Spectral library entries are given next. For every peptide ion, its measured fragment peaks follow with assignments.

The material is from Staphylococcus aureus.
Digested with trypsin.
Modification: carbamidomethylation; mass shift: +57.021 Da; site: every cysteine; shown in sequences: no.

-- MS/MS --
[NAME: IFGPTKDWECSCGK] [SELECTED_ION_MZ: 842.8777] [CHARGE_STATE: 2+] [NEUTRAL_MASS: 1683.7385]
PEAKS
120.081, 29.2 "F immonium";
127.086, 9.4 "internal GP-CO";
129.102, 30.9 "y_1-H2O";
130.086, 6.6 "y_1-NH3";
134.993, 11.1;
136.062, 17.4;
147.112, 12.4 "y_1";
152.056, 5.3;
155.081, 8.1 "internal GP";
157.133, 7.7;
175.118, 5.9;
186.123, 6.4 "y_2-H2O";
195.014, 5.8;
199.107, 6.1 "internal PT";
204.134, 30.5 "y_2";
210.025, 19.6;
212.139, 6.8 "internal TK-H2O";
216.086, 8.8;
230.149, 6.8 "internal TK";
233.165, 46.1 "a_2";
238.117, 5.6 "internal GPT-H2O";
256.127, 9.2 "internal GPT";
261.159, 18.0 "b_2";
318.178, 12.7 "b_3";
327.200, 12.7 "internal PTK";
347.009, 6.8;
364.165, 26.3 "y_3";
384.220, 7.4;
385.185, 5.8;
451.196, 26.9 "y_4";
481.237, 6.0;
499.250, 8.4;
585.234, 7.7 "y_9++";
611.227, 29.7 "y_5";
675.276, 4.6 "y_11-H2O++";
684.291, 26.7 "y_11++";
684.792, 28.3 "y_11++ M+1";
703.791, 9.2 "y_12-H2O++";
712.802, 100.0 "y_12++";
732.860, 4.2;
740.270, 19.7 "y_6";
759.399, 9.9 "b_7";
786.336, 50.9 "y_13++";
786.836, 60.1 "y_13++ M+1";
814.372, 4.7;
825.848, 5.7;
833.864, 9.5 "prec-H2O++";
834.374, 12.0 "prec-NH3++";
834.940, 10.7;
926.349, 37.1 "y_7";
945.486, 6.4 "b_8";
974.399, 6.9;
986.499, 38.6;
998.418, 6.0;
998.936, 6.3;
1041.375, 51.3 "y_8";
1074.515, 10.7 "b_9";
1169.478, 18.5 "y_9";
1270.510, 9.8 "y_10";
1272.489, 4.2;
1321.580, 5.8 "b_11";
1367.564, 12.9 "y_11";
1424.601, 35.6 "y_12";
1481.617, 5.3 "b_12"
P(correct): 99%

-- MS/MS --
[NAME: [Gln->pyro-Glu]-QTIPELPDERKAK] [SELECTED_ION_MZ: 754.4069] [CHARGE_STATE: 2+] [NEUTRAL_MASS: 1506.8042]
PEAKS
110.071, 8.9;
112.051, 32.8;
129.102, 60.4 "y_1-H2O";
130.087, 10.9 "y_1-NH3";
136.062, 49.6;
147.113, 26.0 "y_1";
152.056, 17.4;
171.148, 9.7;
178.053, 11.6;
196.433, 7.1;
199.107, 25.5;
200.140, 71.6 "y_2-H2O";
210.026, 15.7;
216.087, 18.3;
227.103, 95.3;
228.134, 72.5;
232.083, 9.9;
243.109, 7.8;
258.144, 10.1;
299.172, 55.6;
308.196, 15.1;
340.186, 38.5 "internal IPE";
343.862, 7.8;
392.869, 7.0;
398.240, 12.2;
421.283, 10.6;
422.233, 9.3;
423.226, 12.4 "b_4";
478.778, 9.1 "y_8++";
540.340, 87.5;
552.266, 23.5 "b_5";
553.282, 8.4;
583.318, 8.1 "y_10-NH3++";
590.288, 7.7;
591.827, 96.6 "y_10++";
599.856, 13.4;
631.389, 26.2 "y_5";
635.382, 11.5;
640.836, 9.7;
690.368, 10.1;
702.371, 7.8;
715.355, 10.0;
745.396, 20.1 "prec-H2O++";
745.901, 25.7 "prec-NH3++";
843.469, 100.0 "y_7";
952.463, 13.1;
956.552, 29.3 "y_8";
1023.504, 12.0;
1028.509, 10.8;
1083.597, 9.1;
1085.578, 11.0;
1110.550, 52.6;
1111.536, 22.9;
1182.658, 36.3 "y_10";
1183.635, 11.1;
1209.598, 9.2;
1280.633, 27.2
P(correct): 99%

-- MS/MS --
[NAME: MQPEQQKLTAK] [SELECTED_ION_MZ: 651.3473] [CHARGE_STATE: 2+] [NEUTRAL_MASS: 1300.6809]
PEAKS
95.369, 1.6;
97.273, 1.5;
101.071, 2.9 "Q immonium";
103.665, 1.5;
104.053, 59.0 "M immonium";
112.051, 3.3;
129.103, 5.3 "y_1-H2O";
130.086, 3.8 "y_1-NH3";
136.062, 2.5;
147.113, 4.7 "y_1";
149.074, 42.1;
149.086, 2.7;
152.056, 2.4;
175.120, 1.5;
182.920, 1.4;
199.108, 4.3 "internal PE-CO";
212.105, 1.5;
218.150, 4.4 "y_2";
219.008, 1.4;
219.777, 1.8;
227.104, 7.8 "internal PE";
232.112, 4.2 "a_2";
239.098, 1.6;
243.080, 20.1 "b_2-NH3";
260.106, 40.0 "b_2";
318.095, 4.1;
319.199, 5.7 "y_3";
330.194, 1.5;
355.069, 3.4;
355.161, 4.2 "internal QPE";
359.030, 4.8;
368.191, 1.7;
399.749, 1.7 "y_7-H2O++";
432.283, 4.3 "y_4";
473.273, 2.5 "y_8++";
483.222, 4.0 "internal QPEQ";
495.198, 1.7;
503.788, 2.9;
512.792, 4.1 "y_9-H2O++";
513.286, 4.7 "y_9-NH3++";
521.798, 82.1 "y_9++";
524.303, 1.7;
560.378, 3.8 "y_5";
576.821, 7.8 "y_10-H2O++";
577.317, 9.3 "y_10-NH3++";
611.321, 7.0;
633.833, 4.5;
634.330, 4.9;
688.437, 4.5 "y_6";
706.393, 4.2;
724.402, 9.5 "internal PEQQKL";
798.480, 2.9 "y_7-H2O";
799.467, 2.9 "y_7-NH3";
807.430, 2.5;
816.492, 10.0 "y_7";
825.447, 6.1;
878.473, 2.7;
896.487, 9.3;
945.534, 6.5 "y_8";
996.770, 1.8;
1024.570, 4.2 "y_9-H2O";
1042.590, 100.0 "y_9"
P(correct): 99%